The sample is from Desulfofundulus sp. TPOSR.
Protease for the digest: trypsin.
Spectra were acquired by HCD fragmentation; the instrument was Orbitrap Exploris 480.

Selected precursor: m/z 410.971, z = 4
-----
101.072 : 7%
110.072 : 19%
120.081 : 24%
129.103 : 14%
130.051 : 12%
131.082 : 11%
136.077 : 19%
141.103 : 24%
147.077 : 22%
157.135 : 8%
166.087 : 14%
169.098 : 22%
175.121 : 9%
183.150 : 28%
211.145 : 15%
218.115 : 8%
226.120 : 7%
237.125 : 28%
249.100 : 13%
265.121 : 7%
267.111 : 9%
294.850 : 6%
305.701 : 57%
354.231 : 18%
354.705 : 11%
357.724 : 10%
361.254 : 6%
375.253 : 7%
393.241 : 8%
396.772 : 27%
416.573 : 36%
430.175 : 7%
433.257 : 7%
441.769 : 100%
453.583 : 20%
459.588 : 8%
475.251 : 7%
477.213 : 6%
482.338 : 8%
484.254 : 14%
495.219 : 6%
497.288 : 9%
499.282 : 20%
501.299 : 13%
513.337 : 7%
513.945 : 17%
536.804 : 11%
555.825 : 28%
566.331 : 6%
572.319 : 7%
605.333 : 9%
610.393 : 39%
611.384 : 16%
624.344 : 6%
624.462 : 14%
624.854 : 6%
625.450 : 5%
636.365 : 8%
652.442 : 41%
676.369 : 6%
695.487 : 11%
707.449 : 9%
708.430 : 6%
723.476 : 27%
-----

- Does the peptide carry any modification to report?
  None to report.

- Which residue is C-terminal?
  That is arginine (R).

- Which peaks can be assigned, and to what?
  m/z 441.769: y8++
m/z 416.573: y11+++
m/z 237.125: a2+
m/z 555.825: y10++
m/z 499.282: y9++
m/z 110.072: immonium H
m/z 136.077: immonium Y
m/z 513.945: y13+++
m/z 357.724: y6++
m/z 175.121: y1+
m/z 459.588: y12+++
m/z 393.241: y7++
m/z 430.175: internal YEH
m/z 265.121: b2+
m/z 433.257: y8-NH3++
m/z 624.344: y11++
m/z 495.219: internal EHID
m/z 294.850: y8+++

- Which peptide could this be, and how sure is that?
  TYEHIDPALVGNRR (99%)

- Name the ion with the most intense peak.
  At m/z 441.769: y8++, corresponding to the last 8 residues (PALVGNRR), charge 2+.